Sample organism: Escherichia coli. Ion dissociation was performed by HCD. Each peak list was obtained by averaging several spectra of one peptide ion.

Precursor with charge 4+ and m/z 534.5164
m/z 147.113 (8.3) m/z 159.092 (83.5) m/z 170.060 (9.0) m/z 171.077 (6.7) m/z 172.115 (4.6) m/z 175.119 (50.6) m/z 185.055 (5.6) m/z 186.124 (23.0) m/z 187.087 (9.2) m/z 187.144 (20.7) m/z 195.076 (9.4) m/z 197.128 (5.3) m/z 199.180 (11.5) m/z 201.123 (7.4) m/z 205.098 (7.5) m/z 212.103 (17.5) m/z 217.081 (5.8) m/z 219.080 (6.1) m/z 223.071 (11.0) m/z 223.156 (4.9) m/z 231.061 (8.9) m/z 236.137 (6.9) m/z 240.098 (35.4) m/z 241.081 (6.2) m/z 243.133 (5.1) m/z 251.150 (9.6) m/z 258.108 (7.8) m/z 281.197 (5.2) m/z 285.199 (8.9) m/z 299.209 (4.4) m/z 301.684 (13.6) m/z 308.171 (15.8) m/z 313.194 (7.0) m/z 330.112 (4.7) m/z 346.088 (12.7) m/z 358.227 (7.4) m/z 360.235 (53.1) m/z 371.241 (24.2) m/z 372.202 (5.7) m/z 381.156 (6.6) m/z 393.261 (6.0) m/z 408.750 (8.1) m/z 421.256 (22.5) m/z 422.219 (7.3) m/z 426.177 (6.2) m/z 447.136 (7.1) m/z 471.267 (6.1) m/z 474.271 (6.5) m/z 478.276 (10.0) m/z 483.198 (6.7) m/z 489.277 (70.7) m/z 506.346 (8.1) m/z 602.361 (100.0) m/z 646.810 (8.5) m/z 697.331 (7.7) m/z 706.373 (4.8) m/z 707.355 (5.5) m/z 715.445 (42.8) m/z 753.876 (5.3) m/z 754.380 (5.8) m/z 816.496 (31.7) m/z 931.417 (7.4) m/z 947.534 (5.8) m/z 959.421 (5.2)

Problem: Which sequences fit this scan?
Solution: EQWGKLTDDDMTIIEGKR
Chance of being right: 99%

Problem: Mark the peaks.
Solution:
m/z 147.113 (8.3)[unknown] m/z 159.092 (83.5)[imm. W] m/z 170.060 (9.0)[unknown] m/z 171.077 (6.7)[unknown] m/z 172.115 (4.6)[unknown] m/z 175.119 (50.6)[y1] m/z 185.055 (5.6)[unknown] m/z 186.124 (23.0)[internal GK] m/z 187.087 (9.2)[unknown] m/z 187.144 (20.7)[unknown] m/z 195.076 (9.4)[unknown] m/z 197.128 (5.3)[unknown] m/z 199.180 (11.5)[unknown] m/z 201.123 (7.4)[unknown] m/z 205.098 (7.5)[unknown] m/z 212.103 (17.5)[unknown] m/z 217.081 (5.8)[internal TD] m/z 219.080 (6.1)[unknown] m/z 223.071 (11.0)[unknown] m/z 223.156 (4.9)[unknown] m/z 231.061 (8.9)[internal DD] m/z 236.137 (6.9)[y4-H2O²⁺] m/z 240.098 (35.4)[b2-H2O] m/z 241.081 (6.2)[b2-NH3] m/z 243.133 (5.1)[internal IE] m/z 251.150 (9.6)[unknown] m/z 258.108 (7.8)[b2] m/z 281.197 (5.2)[unknown] m/z 285.199 (8.9)[y2-H2O] m/z 299.209 (4.4)[internal GKL] m/z 301.684 (13.6)[y5²⁺] m/z 308.171 (15.8)[unknown] m/z 313.194 (7.0)[unknown] m/z 330.112 (4.7)[unknown] m/z 346.088 (12.7)[internal DDD] m/z 358.227 (7.4)[y6²⁺] m/z 360.235 (53.1)[y3] m/z 371.241 (24.2)[unknown] m/z 372.202 (5.7)[internal WGK] m/z 381.156 (6.6)[unknown] m/z 393.261 (6.0)[unknown] m/z 408.750 (8.1)[y7²⁺] m/z 421.256 (22.5)[unknown] m/z 422.219 (7.3)[b7²⁺] m/z 426.177 (6.2)[b3-H2O] m/z 447.136 (7.1)[internal TDDD] m/z 471.267 (6.1)[y4-H2O] m/z 474.271 (6.5)[y8²⁺] m/z 478.276 (10.0)[unknown] m/z 483.198 (6.7)[b4-H2O] m/z 489.277 (70.7)[y4] m/z 506.346 (8.1)[unknown] m/z 602.361 (100.0)[y5] m/z 646.810 (8.5)[y11²⁺] m/z 697.331 (7.7)[y12²⁺] m/z 706.373 (4.8)[unknown] m/z 707.355 (5.5)[unknown] m/z 715.445 (42.8)[y6] m/z 753.876 (5.3)[y13²⁺] m/z 754.380 (5.8)[y13²⁺ M+1] m/z 816.496 (31.7)[y7] m/z 931.417 (7.4)[unknown] m/z 947.534 (5.8)[y8] m/z 959.421 (5.2)[unknown]

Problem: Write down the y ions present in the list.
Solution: y1, y3, y4, y5, y6, y7, y8, y11, y12 and y13.

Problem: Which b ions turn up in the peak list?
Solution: b2 and b7.

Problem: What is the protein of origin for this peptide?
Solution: UPF0337 protein YjbJ (yjbJ, P68206), residues 19 to 36.

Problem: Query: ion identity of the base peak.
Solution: m/z 602.361 is labelled y5, which refers to the last 5 residues (IEGKR), charge 1+.